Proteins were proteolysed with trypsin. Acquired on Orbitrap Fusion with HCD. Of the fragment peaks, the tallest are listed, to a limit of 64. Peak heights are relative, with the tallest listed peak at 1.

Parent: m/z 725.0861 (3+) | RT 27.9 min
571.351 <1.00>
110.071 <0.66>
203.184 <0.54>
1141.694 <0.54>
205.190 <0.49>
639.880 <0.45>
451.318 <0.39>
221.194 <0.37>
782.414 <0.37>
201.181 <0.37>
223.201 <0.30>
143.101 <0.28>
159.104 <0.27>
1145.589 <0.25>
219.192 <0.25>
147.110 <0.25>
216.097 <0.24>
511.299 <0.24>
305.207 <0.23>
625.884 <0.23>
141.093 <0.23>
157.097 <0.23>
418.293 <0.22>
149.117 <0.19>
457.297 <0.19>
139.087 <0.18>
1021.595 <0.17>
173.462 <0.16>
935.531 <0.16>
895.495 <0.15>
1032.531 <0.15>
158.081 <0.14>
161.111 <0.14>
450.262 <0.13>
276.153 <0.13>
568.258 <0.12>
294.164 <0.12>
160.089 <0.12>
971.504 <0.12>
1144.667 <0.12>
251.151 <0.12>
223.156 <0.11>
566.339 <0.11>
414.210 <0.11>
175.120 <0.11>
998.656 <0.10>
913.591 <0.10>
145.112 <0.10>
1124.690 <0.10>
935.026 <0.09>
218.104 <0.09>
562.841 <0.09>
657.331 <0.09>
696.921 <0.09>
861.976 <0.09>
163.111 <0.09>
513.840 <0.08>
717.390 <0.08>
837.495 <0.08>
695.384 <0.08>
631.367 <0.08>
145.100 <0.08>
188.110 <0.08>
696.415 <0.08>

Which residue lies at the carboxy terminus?
Lysine, written K.

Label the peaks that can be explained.
451.32 [y1 +K(itraq8)], 566.34 [y2 +D], 695.38 [y3 +E], 782.41 [y4 +S], 895.50 [y5 +L], 913.59 [b5], 457.30 [b5²⁺], 513.84 [b6²⁺ +I], 1141.69 [b7 +D], 571.35 [b7²⁺], 639.88 [b8²⁺ +H], 696.42 [b9²⁺ +L], 861.98 [b12²⁺ +SED], 1124.69 [b7-NH3], 562.84 [b7-NH3²⁺], 631.37 [b8-NH3²⁺], 110.07 [immonium H], 696.92 [b9²⁺ M+1]

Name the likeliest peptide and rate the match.
RK(itraq8)PLNIDHLSEDK(itraq8)
Confidence in the match: confident

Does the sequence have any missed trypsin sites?
The peptide has 1, after R1.

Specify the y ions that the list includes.
y1, y2, y3, y4 and y5.

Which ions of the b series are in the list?
b5, b6, b7, b8, b9 and b12.